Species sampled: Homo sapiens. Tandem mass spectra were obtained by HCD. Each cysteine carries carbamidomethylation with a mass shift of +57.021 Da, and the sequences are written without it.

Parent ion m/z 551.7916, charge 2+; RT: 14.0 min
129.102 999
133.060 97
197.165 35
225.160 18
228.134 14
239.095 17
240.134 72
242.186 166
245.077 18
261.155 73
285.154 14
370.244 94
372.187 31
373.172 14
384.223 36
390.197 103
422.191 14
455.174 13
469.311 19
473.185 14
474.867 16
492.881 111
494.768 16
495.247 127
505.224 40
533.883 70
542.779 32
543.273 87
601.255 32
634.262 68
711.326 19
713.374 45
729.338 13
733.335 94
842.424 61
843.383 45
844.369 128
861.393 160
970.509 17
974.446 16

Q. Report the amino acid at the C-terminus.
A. N = asparagine.

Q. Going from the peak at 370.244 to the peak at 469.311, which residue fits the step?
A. The difference is 99.067, which corresponds to valine (V), residue mass 99.068.

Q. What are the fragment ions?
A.
y1 133.060
b2-17 225.160
int. QV 228.134
b2 242.186
int. ED 245.077
y2 261.155
b3 370.244
y3-18 372.187
y3-17 373.172
y3 390.197
y7-18(2+) 422.191
b4 469.311
int. VEDE 473.185
y8(2+) 495.247
y4 505.224
p-18(2+) 542.779
p-17(2+) 543.273
y5 634.262
y6 733.335
b7 842.424
y7-18 843.383
y7-17 844.369
y7 861.393

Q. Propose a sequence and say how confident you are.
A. LKQVEDEKN
Match confidence: very strong